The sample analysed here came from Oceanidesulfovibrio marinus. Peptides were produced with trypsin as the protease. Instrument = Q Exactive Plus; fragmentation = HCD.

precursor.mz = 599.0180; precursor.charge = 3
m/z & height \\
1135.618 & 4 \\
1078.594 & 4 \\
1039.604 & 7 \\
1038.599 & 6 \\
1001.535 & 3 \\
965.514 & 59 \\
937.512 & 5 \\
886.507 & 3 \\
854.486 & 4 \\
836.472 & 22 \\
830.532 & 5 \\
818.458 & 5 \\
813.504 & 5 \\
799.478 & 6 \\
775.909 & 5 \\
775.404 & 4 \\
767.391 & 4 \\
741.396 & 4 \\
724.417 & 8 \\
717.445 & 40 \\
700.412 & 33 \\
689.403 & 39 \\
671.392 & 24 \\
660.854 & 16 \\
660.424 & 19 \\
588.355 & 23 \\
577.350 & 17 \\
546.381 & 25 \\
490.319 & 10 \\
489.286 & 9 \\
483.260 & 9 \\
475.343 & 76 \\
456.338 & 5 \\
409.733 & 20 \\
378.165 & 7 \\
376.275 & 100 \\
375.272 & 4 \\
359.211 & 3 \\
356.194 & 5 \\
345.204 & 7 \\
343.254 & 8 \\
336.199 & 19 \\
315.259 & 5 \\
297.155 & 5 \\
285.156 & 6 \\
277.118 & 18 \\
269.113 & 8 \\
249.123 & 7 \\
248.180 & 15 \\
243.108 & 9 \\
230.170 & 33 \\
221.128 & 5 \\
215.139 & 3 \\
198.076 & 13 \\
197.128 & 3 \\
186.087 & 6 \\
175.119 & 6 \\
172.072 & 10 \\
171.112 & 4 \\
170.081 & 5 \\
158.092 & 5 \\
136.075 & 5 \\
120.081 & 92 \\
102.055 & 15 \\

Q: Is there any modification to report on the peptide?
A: Yep: a TMT 6/10/11-plex tag on the N-terminus and a TMT 6/10/11-plex tag on K13.

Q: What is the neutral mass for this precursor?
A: That works out to 1794.032 Da: (m/z − 1.00728) × 3.

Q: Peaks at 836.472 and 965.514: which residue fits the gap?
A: A gap of 129.042 fits glutamate (E), residue mass 129.043.

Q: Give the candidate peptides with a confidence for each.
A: [TMT6plex]-TGTVTFEIGNAVK[TMT6plex]
Estimated confidence: near certain
Lower-ranked matches: none found

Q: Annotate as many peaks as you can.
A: 102.055 = immonium E | 120.081 = immonium F | 158.092 = int NA-CO | 171.112 = int IG | 172.072 = int GN | 186.087 = int NA | 221.128 = int TF-CO | 230.170 = tag ion | 243.108 = int GNA | 249.123 = int TF | 277.118 = int FE | 285.156 = int IGN | 356.194 = int IGNA | 376.275 = y1 | 378.165 = int TFE | 475.343 = y2 | 489.286 = b3 | 546.381 = y3 | 588.355 = b4 | 660.424 = y4 | 671.392 = b5-H2O | 689.403 = b5 | 700.412 = y5-NH3 | 717.445 = y5 | 813.504 = y6-NH3 | 818.458 = b6-H2O | 830.532 = y6 | 836.472 = b6 | 937.512 = a7 | 965.514 = b7 | 1078.594 = b8 | 1135.618 = b9

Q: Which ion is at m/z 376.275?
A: It is y1 at m/z 376.275: the last residue (K), charge 1+.